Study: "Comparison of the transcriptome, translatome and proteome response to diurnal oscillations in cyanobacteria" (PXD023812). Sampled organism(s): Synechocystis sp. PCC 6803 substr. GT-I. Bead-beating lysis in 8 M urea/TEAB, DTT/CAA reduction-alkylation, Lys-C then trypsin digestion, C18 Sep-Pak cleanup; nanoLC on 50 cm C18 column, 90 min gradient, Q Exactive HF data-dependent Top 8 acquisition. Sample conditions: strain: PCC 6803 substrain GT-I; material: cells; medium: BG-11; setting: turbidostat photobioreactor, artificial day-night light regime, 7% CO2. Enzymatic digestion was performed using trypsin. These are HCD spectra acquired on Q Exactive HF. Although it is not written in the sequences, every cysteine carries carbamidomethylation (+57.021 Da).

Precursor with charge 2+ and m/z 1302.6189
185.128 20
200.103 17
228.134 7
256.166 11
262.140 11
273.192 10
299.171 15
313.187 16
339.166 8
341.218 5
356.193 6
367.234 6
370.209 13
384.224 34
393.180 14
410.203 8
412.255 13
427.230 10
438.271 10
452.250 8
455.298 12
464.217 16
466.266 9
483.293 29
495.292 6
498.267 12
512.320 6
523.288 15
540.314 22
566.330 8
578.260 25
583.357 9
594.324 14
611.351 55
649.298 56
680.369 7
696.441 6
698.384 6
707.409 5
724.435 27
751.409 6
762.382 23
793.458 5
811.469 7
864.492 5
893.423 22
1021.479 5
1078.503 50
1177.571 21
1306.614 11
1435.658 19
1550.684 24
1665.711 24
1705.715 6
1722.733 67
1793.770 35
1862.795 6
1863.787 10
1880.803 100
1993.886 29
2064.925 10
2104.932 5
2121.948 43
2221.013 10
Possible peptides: {"AIAQVGAISAGN(+0.98)DEEVGQMIANAMDK": "very strong, 98%"}
Intensity explained: 91% | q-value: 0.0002 | Organism: Synechocystis sp. | Neutral mass: 2603.223 Da | Residues the ladder does not order: A1-I2, D25-K26
Peak labels: 1880.803 y18, 1722.733 y16, 649.298 y6, 611.351 b7, 1078.503 y10, 2121.948 y21, 1793.770 y17, 384.224 b4, 483.293 b5, 1993.886 y19, 724.435 b8, 578.260 y5, 1550.684 y14, 1665.711 y15, 762.382 y7, 540.314 b6, 893.423 y8, 1177.571 y11, 185.128 b2, 1435.658 y13, 200.103 int. AQ, 464.217 y4, 313.187 int. IAQ, 523.288 b6-NH3, 299.171 int. AQV, 594.324 b7-NH3, 393.180 y3, 412.255 int. IAQV, 370.209 int. IANA, 455.298 a5, 256.166 b3, 262.140 y2, 1306.614 y12, 2064.925 y20, 1863.787 y18-NH3, 2221.013 y22, 583.357 a7, 466.266 b5-NH3, 228.134 int. QV, 811.469 b9, 1862.795 y18-H2O, 356.193 int. AQVG, 1705.715 y16-NH3, 696.441 a8, 512.320 a6, 341.218 int. VGAI, 1021.479 y9, 793.458 b9-H2O, 864.492 b10-H2O, 707.409 b8-NH3, 2104.932 y21-NH3